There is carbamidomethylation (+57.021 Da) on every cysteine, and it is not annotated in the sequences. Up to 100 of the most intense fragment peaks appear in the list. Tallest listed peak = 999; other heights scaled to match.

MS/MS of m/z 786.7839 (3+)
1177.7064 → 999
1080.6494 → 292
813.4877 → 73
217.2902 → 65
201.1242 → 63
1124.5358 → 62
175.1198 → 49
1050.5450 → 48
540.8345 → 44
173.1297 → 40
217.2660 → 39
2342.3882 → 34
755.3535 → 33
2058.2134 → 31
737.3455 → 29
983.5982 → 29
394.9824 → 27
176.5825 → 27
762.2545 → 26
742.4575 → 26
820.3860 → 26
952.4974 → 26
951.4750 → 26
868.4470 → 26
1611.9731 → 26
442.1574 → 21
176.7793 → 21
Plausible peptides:
1) LSLPDNDLTVLPPGIANLINLR, probable, 90%
Mods: none
Monoisotopic mass: 2357.3318 Da
Intensity explained: 81%
Cleavages seen: 9 of 21
Protein: Erbin isoform X1 (erbin, A0A8M2B233)
Residues: 74-95
Organism: Danio rerio
Residues the ladder does not order: L1-S2, L3-D7, T9-L11, G14-I15, N17-L21
Identified fragments:
- 173.13: a2
- 175.12: y1
- 201.12: b2
- 442.16: PDND internal
- 540.83: y10(2+)
- 737.35: b7-18
- 742.46: y6
- 755.35: b7
- 813.49: y7
- 868.45: b8
- 951.48: b9-18
- 983.60: y9
- 1050.55: b10-18
- 1080.65: y10
- 1177.71: y11

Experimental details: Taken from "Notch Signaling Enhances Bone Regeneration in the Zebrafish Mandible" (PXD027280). Organism of origin: Danio rerio. The sample: material: regenerating mandible tissue. The digest was prepared with trypsin. The spectra were recorded on Q Exactive HF. Fragments with a clear isotope pattern were recalculated as singly charged ions.